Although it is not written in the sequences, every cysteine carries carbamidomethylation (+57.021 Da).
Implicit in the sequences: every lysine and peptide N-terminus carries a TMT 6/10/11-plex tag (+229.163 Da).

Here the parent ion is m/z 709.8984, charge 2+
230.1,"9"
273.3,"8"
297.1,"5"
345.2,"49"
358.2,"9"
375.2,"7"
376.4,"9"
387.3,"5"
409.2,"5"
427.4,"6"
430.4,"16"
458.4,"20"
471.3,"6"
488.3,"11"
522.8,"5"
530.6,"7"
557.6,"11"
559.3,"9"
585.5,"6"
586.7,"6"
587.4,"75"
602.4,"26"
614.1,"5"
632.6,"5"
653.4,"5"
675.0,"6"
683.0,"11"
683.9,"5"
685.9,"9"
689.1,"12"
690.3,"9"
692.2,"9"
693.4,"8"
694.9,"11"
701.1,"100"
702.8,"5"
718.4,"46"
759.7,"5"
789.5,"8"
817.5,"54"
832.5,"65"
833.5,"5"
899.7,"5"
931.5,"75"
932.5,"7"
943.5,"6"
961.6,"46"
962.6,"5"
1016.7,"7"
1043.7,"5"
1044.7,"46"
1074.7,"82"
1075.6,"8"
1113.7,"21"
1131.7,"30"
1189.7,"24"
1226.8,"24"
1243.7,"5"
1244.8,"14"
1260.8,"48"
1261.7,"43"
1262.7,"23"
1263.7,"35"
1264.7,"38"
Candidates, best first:
  DLENMVLSLR - 99%
PTMs: only the fixed ones
Share of listed intensity explained: 61%
Source protein: Probable E3 ubiquitin-protein ligase HECTD4 (HECTD4, Q9Y4D8)
Species: Homo sapiens
Peptide ends: one end was not made by the enzyme
Peak labels:
- 345.2: b1
- 358.2: y3-NH3
- 375.2: y3
- 430.4: a2
- 458.4: b2
- 471.3: y4-NH3
- 488.3: y4
- 559.3: a3
- 587.4: b3 or y5
- 701.1: parent-H2O^2+
- 718.4: y6
- 832.5: y7
- 833.5: y7 isotope
- 931.5: b6
- 932.5: b6 isotope
- 943.5: y8-H2O
- 961.6: y8
- 962.6: y8 isotope
- 1016.7: a7
- 1044.7: b7
- 1074.7: y9
- 1075.6: y9 isotope
- 1113.7: b8-H2O
- 1131.7: b8
- 1226.8: b9-H2O
- 1244.8: b9

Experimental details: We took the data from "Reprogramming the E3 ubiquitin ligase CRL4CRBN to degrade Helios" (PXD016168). Sample species: Homo sapiens. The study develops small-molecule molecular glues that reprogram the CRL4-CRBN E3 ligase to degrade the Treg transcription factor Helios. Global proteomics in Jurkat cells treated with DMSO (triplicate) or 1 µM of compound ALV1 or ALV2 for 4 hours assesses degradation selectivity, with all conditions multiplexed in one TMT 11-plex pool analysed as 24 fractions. Recorded for this sample: run type: fraction series; strain: Jurkat; material: cells; health: T-cell acute lymphoblastic leukemia cell line; time: 4 hours; tmt channels: vehicle (DMSO) x3, ALV1 1 µM, ALV2 1 µM; fraction: 12. Digest: trypsin. MS instrument: Orbitrap Fusion Lumos | fragmentation: CID. Fragment masses are of low resolution, good to about 0.5 m/z.